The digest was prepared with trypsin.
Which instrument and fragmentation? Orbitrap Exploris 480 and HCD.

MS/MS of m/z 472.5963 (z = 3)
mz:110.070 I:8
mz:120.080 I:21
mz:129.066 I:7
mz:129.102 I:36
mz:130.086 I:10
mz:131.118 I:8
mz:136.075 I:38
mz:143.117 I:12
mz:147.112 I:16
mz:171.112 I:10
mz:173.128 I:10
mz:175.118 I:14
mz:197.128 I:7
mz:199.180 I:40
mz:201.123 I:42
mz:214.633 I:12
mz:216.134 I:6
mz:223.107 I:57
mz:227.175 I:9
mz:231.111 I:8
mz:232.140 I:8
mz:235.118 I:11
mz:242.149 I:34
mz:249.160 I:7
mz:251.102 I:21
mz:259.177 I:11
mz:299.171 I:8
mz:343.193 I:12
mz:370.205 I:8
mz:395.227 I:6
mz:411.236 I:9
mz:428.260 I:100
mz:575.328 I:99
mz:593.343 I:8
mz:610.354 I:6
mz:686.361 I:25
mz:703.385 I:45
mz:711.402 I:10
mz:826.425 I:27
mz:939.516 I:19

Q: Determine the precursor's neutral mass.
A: The neutral mass is 1414.767 Da, from (m/z − 1.00728) × 3.

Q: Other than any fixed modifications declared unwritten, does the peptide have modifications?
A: No, none to report.

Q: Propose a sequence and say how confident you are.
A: LLSYLDTSKFTK
Estimated probability: 99%

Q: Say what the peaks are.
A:
* 120.080 = Imm-F
* 129.102 = y1-18
* 130.086 = y1-17
* 136.075 = Imm-Y
* 147.112 = y1
* 199.180 = a2
* 227.175 = b2
* 395.227 = y3
* 610.354 = y5
* 711.402 = y6
* 826.425 = y7
* 939.516 = y8

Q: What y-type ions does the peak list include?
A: y1, y3, y5, y6, y7 and y8.

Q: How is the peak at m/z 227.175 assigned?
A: m/z 227.175 is b2: the first 2 residues (LL), charge 1+.